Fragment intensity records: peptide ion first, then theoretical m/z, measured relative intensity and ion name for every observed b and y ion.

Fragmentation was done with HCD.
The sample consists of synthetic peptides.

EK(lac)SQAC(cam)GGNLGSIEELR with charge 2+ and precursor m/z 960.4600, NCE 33
175.119[100.0] = y1
288.203[28.6] = y2
330.166[79.4] = b2
417.246[33.7] = y3
546.288[29.0] = y4
746.404[26.6] = y6
803.426[30.5] = y7
916.510[24.5] = y8
1144.596[54.5] = y11
1590.754[28.1] = y15

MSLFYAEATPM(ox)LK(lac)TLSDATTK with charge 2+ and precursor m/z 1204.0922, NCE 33
147.113[17.7] = y1
219.080[31.3] = b2
248.160[14.9] = y2
332.164[46.0] = b3
349.208[15.4] = y3
420.245[28.5] = y4
479.232[15.8] = b4
535.272[17.3] = y5
622.304[42.7] = y6
697.366[14.2] = y12++
735.388[32.4] = y7
836.436[59.9] = y8
1036.552[35.9] = y9
1149.636[16.4] = y10
1393.724[100.0] = y12
1494.772[37.3] = y13
1565.809[17.3] = y14
1694.852[13.0] = y15
1765.889[16.7] = y16
1928.952[7.1] = y17

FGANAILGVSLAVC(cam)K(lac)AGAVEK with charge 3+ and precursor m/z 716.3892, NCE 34
147.113[44.9] = y1
205.097[26.2] = b2
276.134[10.2] = b3
276.155[43.4] = y2
375.224[37.2] = y3
390.177[10.7] = b4
446.261[13.9] = y4
461.214[31.3] = b5
503.282[88.8] = y5
574.320[100.0] = y6
687.382[16.1] = b7
744.404[27.2] = b8
774.436[69.8] = y7
843.472[24.8] = b9
930.504[26.2] = b10
1114.625[12.7] = b12

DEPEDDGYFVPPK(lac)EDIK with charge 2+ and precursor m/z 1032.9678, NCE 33
147.113[2.7] = y1
245.077[2.1] = b2
260.197[2.6] = y2
342.130[12.9] = b3
375.224[1.4] = y3
504.266[2.5] = y4
586.199[1.2] = b5
704.383[2.3] = y5
801.435[10.5] = y6
898.488[100.0] = y7
921.311[2.1] = b8
997.556[7.4] = y8
1068.379[1.6] = b9
1144.625[4.1] = y9
1307.688[1.4] = y10
1364.710[1.6] = y11
1479.737[1.6] = y12
1594.764[1.8] = y13

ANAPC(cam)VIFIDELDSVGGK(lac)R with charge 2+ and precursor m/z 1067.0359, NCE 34
175.119[50.1] = y1
186.087[49.0] = b2
257.124[19.2] = b3
354.177[8.1] = b4
489.278[50.0] = y4
588.346[10.4] = y5
675.378[83.4] = y6
790.405[22.4] = y7
903.489[25.1] = y8
1032.532[36.7] = y9
1147.559[66.6] = y10
1260.643[54.7] = y11
1407.711[100.0] = y12
1520.796[31.0] = y13
1619.864[17.6] = y14

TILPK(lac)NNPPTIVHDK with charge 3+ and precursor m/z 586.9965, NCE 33
147.113[20.1] = y1
200.103[2.0] = y3++
215.139[100.0] = b2
262.140[14.6] = y2
328.223[8.5] = b3
399.199[39.9] = y3
405.229[5.2] = y7++
453.756[25.3] = y8++
498.267[27.2] = y4
524.295[2.6] = b9++
611.351[10.8] = y5
712.399[11.9] = y6
716.383[41.5] = y12++
772.925[19.4] = y13++
809.452[48.8] = y7
906.504[83.6] = y8
1020.547[10.8] = y9
1134.590[18.2] = y10
1334.706[2.9] = y11

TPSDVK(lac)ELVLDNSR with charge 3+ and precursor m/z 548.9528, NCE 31
175.119[16.7] = y1
199.108[4.9] = b2
262.151[5.9] = y2
286.140[2.0] = b3
302.656[4.4] = y5++
350.679[13.3] = b6++
352.190[3.2] = y6++
376.194[26.5] = y3
401.167[6.7] = b4
415.201[14.7] = b7++
471.743[3.6] = b8++
491.221[50.0] = y4
500.235[15.8] = b5
521.277[1.6] = b9++
604.305[100.0] = y5
700.351[16.6] = b6
703.373[45.5] = y6
816.457[8.6] = y7
829.394[39.3] = b7
942.478[11.4] = b8
945.500[6.4] = y8
1041.546[2.4] = b9
1145.616[0.5] = y9

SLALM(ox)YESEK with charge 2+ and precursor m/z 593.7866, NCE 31
147.113[58.3] = y1
201.123[100.0] = b2
272.160[49.6] = b3
276.155[6.5] = y2
363.187[14.8] = y3
401.668[1.9] = y6++
492.230[9.5] = y4
493.729[2.4] = y8++
532.280[2.3] = b5
655.293[22.8] = y5
802.329[28.2] = y6
915.413[17.9] = y7
986.450[34.6] = y8